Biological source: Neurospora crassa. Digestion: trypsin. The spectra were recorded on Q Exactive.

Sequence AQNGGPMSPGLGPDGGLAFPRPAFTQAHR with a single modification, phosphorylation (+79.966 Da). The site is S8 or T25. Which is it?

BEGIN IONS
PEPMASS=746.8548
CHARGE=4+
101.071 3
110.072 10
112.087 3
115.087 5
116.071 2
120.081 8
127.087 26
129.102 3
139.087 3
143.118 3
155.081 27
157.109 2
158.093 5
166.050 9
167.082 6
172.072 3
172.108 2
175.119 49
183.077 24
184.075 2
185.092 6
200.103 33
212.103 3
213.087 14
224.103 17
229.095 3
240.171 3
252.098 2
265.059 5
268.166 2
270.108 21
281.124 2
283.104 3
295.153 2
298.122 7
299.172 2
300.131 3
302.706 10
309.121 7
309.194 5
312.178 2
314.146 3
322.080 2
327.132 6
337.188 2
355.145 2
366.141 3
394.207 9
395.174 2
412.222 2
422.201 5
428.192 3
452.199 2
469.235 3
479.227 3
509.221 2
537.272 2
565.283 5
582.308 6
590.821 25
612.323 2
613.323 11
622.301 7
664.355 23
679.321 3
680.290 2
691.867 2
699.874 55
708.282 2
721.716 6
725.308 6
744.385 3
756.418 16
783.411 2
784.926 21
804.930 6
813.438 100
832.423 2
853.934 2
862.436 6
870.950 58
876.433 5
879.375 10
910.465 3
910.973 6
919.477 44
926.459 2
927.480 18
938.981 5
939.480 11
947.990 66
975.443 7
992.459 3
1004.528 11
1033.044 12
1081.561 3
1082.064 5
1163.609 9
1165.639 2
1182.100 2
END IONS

The ion evidence from y15++ at 813.438, y16++ at 870.950 and y18++ at 947.990 matches a modified S8 and not a modification on T25. S8 carries the modification: AQNGGPMS[+79.9663]PGLGPDGGLAFPRPAFTQAHR.

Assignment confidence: 0.99
Assigned peaks:
y1+ 175.119
y2+ 312.178
y5+ 612.323
y8+ 927.480
y10++ 590.821
y11++ 664.355
y12++ 699.874
y13++ 756.418
y14++ 784.926
y15++ 813.438
y16++ 870.950
y17++ 919.477
y17+++ 613.323
y18++ 947.990
y19++ 1004.528
y20++ 1033.044
y21++ 1081.561
b2+ 200.103
b3+ 314.146
b5+ 428.192
y1-H2O+ 157.109
y1-NH3+ 158.093
y2-NH3+ 295.153
y10-NH3+ 1163.609
y10-NH3++ 582.308
y15-NH3++ 804.930
y16-NH3++ 862.436
y18-H2O++ 938.981
y18-NH3++ 939.480
b2-NH3+ 183.077
b8-H3PO4+ 725.308
b10-H3PO4+ 879.375
b11-H3PO4+ 992.459
a2+ 172.108
int. GP-CO 127.087
int. GP 155.081
int. NG 172.072
int. PD-CO 185.092
int. GGP 212.103
int. PD 213.087
int. NGG 229.095
int. S[+79.9663]P 265.059
int. PGL 268.166
int. GPD 270.108
int. GGLA 299.172
int. QNG 300.131
int. S[+79.9663]PG 322.080
int. GPDG 327.132
Q immonium 101.071
H immonium 110.072
R-NH3 immonium 112.087
F immonium 120.081
y21++ 13C 1082.064